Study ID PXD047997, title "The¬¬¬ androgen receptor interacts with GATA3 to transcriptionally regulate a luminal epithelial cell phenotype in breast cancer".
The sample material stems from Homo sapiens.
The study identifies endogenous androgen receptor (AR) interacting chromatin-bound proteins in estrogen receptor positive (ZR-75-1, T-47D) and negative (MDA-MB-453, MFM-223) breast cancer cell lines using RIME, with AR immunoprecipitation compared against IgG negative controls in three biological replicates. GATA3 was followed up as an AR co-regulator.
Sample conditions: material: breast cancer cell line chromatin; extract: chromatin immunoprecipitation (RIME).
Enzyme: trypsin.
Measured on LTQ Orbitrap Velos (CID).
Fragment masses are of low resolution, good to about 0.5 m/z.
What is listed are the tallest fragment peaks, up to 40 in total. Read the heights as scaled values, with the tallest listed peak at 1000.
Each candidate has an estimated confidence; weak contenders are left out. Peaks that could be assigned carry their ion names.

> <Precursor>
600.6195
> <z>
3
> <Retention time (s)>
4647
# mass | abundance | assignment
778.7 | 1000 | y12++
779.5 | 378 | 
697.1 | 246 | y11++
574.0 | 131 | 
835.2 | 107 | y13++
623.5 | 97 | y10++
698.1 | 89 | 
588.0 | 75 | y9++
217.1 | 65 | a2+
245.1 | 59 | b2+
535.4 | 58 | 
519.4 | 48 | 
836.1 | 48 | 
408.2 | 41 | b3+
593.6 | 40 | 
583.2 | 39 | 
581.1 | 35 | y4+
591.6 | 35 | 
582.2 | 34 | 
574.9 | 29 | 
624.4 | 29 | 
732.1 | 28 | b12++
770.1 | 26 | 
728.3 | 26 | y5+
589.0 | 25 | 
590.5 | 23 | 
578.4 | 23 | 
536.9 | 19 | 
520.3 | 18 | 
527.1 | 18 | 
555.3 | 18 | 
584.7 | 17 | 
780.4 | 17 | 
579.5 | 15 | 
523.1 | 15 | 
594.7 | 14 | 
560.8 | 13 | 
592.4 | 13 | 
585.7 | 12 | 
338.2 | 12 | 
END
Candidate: MLYFAPDLVFNEYR and a sodium ion in place of a proton (+21.982 Da), position not fixed by the fragments (0.90)
Observed mass: 1798.837 Da